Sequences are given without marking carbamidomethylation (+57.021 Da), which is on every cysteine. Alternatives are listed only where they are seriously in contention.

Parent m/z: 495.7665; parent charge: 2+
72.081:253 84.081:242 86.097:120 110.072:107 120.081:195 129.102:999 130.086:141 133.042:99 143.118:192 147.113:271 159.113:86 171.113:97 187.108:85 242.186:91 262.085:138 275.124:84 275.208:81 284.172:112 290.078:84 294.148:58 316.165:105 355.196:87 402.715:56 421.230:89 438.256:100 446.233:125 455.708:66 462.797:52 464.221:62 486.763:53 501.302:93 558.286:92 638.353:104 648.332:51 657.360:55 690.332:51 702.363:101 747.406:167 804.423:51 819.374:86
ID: VSFVHHHK
Probability: 99%
Other contenders: none found
Theoretical neutral mass: 989.5195 Da; Matched intensity: 60%; Neutral mass: 989.518 Da
Peaks accounted for:
72.081 253 imm(V)
84.081 242 imm(K-NH3)
86.097 120 unknown
110.072 107 imm(H)
120.081 195 imm(F)
129.102 999 y1-H2O
130.086 141 y1-NH3
133.042 99 unknown
143.118 192 unknown
147.113 271 y1
159.113 86 a2
171.113 97 unknown
187.108 85 b2
242.186 91 unknown
262.085 138 unknown
275.124 84 unknown
275.208 81 unknown
284.172 112 y2
290.078 84 unknown
294.148 58 unknown
316.165 105 b3-H2O
355.196 87 unknown
402.715 56 y6(2+)
421.230 89 y3
438.256 100 unknown
446.233 125 y7(2+)
455.708 66 unknown
462.797 52 unknown
464.221 62 unknown
486.763 53 precursor-H2O(2+)
501.302 93 unknown
558.286 92 y4
638.353 104 unknown
648.332 51 unknown
657.360 55 y5
690.332 51 unknown
702.363 101 unknown
747.406 167 unknown
804.423 51 y6
819.374 86 unknown

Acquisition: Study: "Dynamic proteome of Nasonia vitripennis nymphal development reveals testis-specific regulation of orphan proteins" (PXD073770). organism=Nasonia vitripennis. Cleaved with trypsin. What were the spectra measured on? Q Exactive HF.